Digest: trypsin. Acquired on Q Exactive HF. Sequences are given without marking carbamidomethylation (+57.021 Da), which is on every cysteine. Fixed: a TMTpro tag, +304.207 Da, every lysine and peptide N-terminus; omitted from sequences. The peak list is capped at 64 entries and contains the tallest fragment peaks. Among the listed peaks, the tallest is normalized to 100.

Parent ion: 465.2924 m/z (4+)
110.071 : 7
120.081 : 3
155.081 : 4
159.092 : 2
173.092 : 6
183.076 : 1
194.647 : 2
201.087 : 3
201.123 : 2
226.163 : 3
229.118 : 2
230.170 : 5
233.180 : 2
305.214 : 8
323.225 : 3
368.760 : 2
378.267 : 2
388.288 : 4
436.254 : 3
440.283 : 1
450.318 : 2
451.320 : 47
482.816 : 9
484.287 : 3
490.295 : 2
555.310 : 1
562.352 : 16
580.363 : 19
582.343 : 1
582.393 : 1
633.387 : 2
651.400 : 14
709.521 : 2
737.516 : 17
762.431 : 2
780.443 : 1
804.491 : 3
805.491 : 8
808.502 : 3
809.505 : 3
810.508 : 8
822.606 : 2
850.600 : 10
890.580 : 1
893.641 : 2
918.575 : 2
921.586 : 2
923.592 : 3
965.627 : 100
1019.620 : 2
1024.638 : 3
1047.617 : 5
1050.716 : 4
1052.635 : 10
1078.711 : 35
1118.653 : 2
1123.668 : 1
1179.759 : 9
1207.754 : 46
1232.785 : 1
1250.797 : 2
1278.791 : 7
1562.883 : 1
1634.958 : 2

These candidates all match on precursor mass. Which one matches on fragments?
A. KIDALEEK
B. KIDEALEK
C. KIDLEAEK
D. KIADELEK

Answer: C
For the b and y ions, the match counts are 7 for A, 7 for B, 11 for C and 6 for D.

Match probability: 0.99
Explained peaks: 173.092 is internal EA-CO; 183.076 is internal EA-H2O; 201.087 is internal EA; 201.123 is internal ID-CO; 226.163 is y1^2; 229.118 is internal ID; 305.214 is cleaved tag; 451.320 is y1; 562.352 is y2-H2O; 580.363 is y2; 633.387 is y3-H2O; 651.400 is y3; 709.521 is a1; 737.516 is b1; 762.431 is y4-H2O; 780.443 is y4; 822.606 is a2; 850.600 is b2; 965.627 is b3; 1050.716 is a4; 1078.711 is b4; 1179.759 is a5; 1207.754 is b5; 1250.797 is a6; 1278.791 is b6